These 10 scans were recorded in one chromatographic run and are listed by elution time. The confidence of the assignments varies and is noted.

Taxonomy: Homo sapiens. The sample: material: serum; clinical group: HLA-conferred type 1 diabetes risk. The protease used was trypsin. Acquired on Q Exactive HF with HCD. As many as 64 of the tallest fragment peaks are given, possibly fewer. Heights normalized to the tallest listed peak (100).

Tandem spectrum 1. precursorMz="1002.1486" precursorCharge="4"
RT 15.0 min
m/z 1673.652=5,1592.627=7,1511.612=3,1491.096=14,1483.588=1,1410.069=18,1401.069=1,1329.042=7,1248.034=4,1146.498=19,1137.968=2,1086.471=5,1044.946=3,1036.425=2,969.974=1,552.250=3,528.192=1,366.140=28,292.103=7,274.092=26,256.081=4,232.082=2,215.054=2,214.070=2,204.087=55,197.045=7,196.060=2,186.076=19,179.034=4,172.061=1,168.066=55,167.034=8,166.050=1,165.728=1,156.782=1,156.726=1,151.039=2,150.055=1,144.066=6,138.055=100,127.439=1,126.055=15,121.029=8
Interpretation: none found

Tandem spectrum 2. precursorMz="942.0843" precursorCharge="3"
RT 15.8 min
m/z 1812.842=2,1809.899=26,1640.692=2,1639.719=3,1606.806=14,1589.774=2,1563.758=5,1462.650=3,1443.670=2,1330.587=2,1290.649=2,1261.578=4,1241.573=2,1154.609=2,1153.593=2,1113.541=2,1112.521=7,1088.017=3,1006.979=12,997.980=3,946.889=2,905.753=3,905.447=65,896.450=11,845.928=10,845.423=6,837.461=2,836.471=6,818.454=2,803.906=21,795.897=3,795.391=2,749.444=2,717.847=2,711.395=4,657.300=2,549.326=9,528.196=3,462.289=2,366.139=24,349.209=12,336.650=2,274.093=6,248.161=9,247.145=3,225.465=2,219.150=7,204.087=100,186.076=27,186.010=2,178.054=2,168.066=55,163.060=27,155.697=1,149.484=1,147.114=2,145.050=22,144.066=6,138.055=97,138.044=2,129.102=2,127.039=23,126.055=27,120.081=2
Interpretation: FVEGSHN(HexNAc2Hex5)STVSLTTK isolated at M+1 (prob. 0.90)
PTMs: an N-glycan of composition HexNAc2Hex5 on N7
Calculated monoisotopic mass: 2822.2227 Da
Ion assignments:
y(1)	147.114
y(2)	248.161
y(3)	349.209
y(4)	462.289
y(5)	549.326
y(7)	749.444
y(8)	836.471
b(2)	247.145
b(6)	657.300
y(1)-H2O	129.102
y(8)-H2O	818.454
b(12)-NH3	1241.573
b(14)-NH3	1443.670
a(2)	219.150
ox HexNAc fragment	138.055
ox HexNAc fragment	144.066
ox HexNAc-2H2O	168.066
ox HexNAc-H2O	186.076
ox HexNAc	204.087
ox HexHexNAc	366.139
ox Hex2HexNAc	528.196
Y0(2+)	803.906
Y1(2+)	905.447
Y2(2+)	1006.979
Y3(2+)	1088.017
Y0	1606.806
Y1	1809.899
immonium F	120.081

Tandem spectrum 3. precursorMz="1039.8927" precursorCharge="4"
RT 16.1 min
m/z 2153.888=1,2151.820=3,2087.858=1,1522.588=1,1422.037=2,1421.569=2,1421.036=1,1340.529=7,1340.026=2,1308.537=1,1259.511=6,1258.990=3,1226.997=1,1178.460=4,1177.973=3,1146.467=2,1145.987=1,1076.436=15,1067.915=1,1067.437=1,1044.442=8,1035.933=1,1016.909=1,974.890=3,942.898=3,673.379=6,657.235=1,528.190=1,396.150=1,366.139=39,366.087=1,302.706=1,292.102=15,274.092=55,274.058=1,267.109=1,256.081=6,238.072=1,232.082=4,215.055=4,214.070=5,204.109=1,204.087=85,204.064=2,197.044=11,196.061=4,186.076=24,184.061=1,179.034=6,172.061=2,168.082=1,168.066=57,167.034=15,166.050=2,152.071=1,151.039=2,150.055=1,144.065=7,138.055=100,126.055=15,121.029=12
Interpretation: none found

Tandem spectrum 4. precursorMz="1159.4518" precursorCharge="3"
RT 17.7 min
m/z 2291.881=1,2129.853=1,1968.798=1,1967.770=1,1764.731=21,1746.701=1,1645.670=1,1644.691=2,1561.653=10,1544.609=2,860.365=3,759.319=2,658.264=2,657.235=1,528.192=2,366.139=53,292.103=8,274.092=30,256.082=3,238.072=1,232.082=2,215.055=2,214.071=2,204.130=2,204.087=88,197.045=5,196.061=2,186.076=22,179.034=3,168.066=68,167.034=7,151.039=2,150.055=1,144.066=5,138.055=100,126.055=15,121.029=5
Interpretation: ISEEN(HexNAc4Hex5NeuAc1)ETTC(cam)YMGK isolated at M+1 (prob. 0.90)
PTMs: an N-glycan of composition HexNAc4Hex5NeuAc1 on N5 and carbamidomethylation on C9
Calculated monoisotopic mass: 3474.3206 Da
Ion assignments:
y(2)	204.130
y(5)	658.264
y(6)	759.319
y(7)	860.365
ox HexNAc fragment	138.055
ox HexNAc fragment	144.066
ox HexNAc-2H2O	168.066
ox HexNAc-H2O	186.076
ox HexNAc	204.087
ox NeuAc-H2O	274.092
ox NeuAc	292.103
ox HexHexNAc	366.139
ox Hex2HexNAc	528.192
ox HexHexNAcNeuAc	657.235
Y0	1561.653
Y1	1764.731
Y2	1967.770
Y3	2129.853
Y4	2291.881

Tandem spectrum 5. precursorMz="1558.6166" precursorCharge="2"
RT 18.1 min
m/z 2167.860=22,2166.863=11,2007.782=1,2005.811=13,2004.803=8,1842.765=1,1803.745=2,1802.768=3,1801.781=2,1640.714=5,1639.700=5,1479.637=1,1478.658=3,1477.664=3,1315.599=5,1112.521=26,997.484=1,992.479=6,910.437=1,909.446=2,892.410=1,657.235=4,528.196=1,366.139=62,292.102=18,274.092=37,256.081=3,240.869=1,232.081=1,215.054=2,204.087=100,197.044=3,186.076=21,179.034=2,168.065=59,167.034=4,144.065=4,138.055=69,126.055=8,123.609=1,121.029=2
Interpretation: unassigned

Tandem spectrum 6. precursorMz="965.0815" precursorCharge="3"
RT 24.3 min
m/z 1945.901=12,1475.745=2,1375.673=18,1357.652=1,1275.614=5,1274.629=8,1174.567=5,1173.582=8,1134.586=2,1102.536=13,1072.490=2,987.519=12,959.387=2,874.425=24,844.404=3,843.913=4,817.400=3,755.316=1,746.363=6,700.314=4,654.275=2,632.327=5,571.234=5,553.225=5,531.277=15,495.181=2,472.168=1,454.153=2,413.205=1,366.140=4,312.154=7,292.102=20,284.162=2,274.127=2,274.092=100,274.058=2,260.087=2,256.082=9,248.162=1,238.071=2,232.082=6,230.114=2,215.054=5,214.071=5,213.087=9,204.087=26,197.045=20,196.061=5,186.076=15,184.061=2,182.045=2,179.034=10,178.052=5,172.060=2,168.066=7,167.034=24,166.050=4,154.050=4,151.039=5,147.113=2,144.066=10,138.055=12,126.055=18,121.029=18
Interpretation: DGSPDVTTADIGANTPDATK + O-linked sugar of composition HexNAc1Hex1NeuAc2 (+947.323 Da) (site open) (prob. 0.90)
Ion assignments:
y(1)	147.113
y(2)	248.162
y(5)	531.277
y(6)	632.327
y(7)	746.363
y(8)	817.400
y(9)	874.425
y(10)	987.519
y(11)	1102.536
y(12)	1173.582
y(13)	1274.629
y(14)	1375.673
y(17)(2+)	843.913
b(3)	260.087
b(5)	472.168
b(6)	571.234
b(10)	959.387
b(11)	1072.490
y(14)-H2O	1357.652
b(5)-H2O	454.153
b(6)-H2O	553.225
b(7)-H2O	654.275
b(8)-H2O	755.316
ox HexNAc fragment	138.055
ox HexNAc fragment	144.066
ox HexNAc-2H2O	168.066
ox HexNAc-H2O	186.076
ox HexNAc	204.087
ox NeuAc-H2O	274.092
ox NeuAc	292.102
ox HexHexNAc	366.140
Y0	1945.901
int. PD	213.087
int. PDV	312.154
int. PDVT	413.205

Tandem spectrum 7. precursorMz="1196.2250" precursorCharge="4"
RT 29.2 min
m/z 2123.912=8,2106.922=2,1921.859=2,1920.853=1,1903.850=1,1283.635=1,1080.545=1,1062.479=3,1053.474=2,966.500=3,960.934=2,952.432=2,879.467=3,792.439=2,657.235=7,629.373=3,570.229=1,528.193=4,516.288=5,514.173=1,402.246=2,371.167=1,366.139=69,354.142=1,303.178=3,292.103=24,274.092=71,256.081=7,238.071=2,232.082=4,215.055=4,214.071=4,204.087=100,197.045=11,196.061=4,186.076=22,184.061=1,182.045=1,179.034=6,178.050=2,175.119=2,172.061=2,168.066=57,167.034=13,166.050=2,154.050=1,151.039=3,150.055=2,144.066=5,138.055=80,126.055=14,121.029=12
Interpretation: QNQC(cam)FYNSSYLNVQR with an N-glycan of composition HexNAc5Hex6NeuAc3 (+2861.000 Da); the site is not settled (prob. 0.90)
Ion assignments:
y(1)	175.119
y(2)	303.178
y(3)	402.246
y(4)	516.288
y(5)	629.373
y(6)	792.439
y(7)	879.467
y(8)	966.500
y(9)	1080.545
b(3)	371.167
b(3)-NH3	354.142
b(4)-NH3	514.173
ox HexNAc fragment	138.055
ox HexNAc fragment	144.066
ox HexNAc-2H2O	168.066
ox HexNAc-H2O	186.076
ox HexNAc	204.087
ox NeuAc-H2O	274.092
ox NeuAc	292.103
ox HexHexNAc	366.139
ox Hex2HexNAc	528.193
ox HexHexNAcNeuAc	657.235
Y0(2+)	960.934
Y1(2+)	1062.479
Y0	1920.853
Y0+i	1921.859

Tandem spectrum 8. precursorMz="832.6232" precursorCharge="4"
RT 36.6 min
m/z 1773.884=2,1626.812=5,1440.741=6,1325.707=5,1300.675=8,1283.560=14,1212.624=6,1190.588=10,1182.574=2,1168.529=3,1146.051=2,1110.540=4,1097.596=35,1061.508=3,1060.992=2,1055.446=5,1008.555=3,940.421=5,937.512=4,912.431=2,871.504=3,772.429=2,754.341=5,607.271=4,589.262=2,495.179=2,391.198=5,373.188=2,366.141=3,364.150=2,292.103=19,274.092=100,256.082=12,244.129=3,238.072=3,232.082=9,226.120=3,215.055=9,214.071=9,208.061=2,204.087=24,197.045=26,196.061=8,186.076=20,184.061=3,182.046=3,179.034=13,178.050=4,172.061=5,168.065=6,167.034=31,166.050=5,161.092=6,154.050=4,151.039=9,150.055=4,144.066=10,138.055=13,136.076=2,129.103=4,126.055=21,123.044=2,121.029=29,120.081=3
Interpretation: DKFSEFWDLDPEVRPTSAVAA, carrying O-linked sugar of composition HexNAc1Hex1NeuAc2 (+947.323 Da) at an undetermined site (prob. 0.90)
Ion assignments:
y(2)	161.092
y(8)	772.429
y(9)	871.504
y(11)	1097.596
y(12)	1212.624
y(13)	1325.707
y(14)	1440.741
y(15)	1626.812
y(16)	1773.884
b(2)	244.129
b(3)	391.198
b(5)	607.271
b(6)	754.341
b(7)	940.421
b(8)	1055.446
b(9)	1168.529
b(10)	1283.560
b(18)(2+)	1060.992
b(19)(2+)	1110.540
b(20)(2+)	1146.051
b(2)-H2O	226.120
b(3)-H2O	373.188
b(5)-H2O	589.262
a(7)	912.431
ox HexNAc fragment	138.055
ox HexNAc fragment	144.066
ox HexNAc-2H2O	168.065
ox HexNAc-H2O	186.076
ox HexNAc	204.087
ox NeuAc-H2O	274.092
ox NeuAc	292.103
ox HexHexNAc	366.141
Y0(2+)	1190.588
int. FSE	364.150
immonium F	120.081

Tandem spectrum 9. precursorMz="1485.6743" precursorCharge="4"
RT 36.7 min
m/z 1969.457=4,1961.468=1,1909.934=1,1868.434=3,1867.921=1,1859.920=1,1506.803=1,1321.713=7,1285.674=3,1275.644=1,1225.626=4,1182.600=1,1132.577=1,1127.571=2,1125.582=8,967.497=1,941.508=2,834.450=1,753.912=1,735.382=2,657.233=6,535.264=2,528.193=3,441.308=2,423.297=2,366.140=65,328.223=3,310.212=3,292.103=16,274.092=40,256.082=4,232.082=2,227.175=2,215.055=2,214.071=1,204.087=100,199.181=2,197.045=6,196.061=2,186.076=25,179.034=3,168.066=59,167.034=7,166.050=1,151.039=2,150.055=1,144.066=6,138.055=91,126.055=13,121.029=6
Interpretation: IITILEEEMN(HexNAc4Hex5NeuAc2)VSVC(cam)GLYTYGKPVPGHVTVSIC(cam)R (prob. 0.90)
PTMs: an N-glycan of composition HexNAc4Hex5NeuAc2 on N10, carbamidomethylation on C14 and carbamidomethylation on C32
Calculated monoisotopic mass: 5938.6606 Da
Ion assignments:
y(4)	535.264
y(6)	735.382
y(7)	834.450
y(10)	1125.582
y(12)	1321.713
y(14)	1506.803
y(14)(2+)	753.912
y(17)(2+)	967.497
y(20)(2+)	1132.577
y(22)(2+)	1225.626
b(2)	227.175
b(3)	328.223
b(4)	441.308
b(8)	941.508
b(11)	1285.674
b(3)-H2O	310.212
b(4)-H2O	423.297
a(2)	199.181
ox HexNAc fragment	138.055
ox HexNAc fragment	144.066
ox HexNAc-2H2O	168.066
ox HexNAc-H2O	186.076
ox HexNAc	204.087
ox NeuAc-H2O	274.092
ox NeuAc	292.103
ox HexHexNAc	366.140
ox Hex2HexNAc	528.193
ox HexHexNAcNeuAc	657.233
Y0(2+)	1867.921
Y1(2+)	1969.457
Y0(2+)+i	1868.434

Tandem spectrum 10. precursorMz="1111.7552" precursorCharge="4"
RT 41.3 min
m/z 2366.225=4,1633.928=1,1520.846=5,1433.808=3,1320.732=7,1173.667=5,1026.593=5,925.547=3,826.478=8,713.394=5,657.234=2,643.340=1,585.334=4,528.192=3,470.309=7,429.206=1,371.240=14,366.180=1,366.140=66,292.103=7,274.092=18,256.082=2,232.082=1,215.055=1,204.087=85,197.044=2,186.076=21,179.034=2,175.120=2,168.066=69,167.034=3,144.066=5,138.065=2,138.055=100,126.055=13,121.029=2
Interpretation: no confident match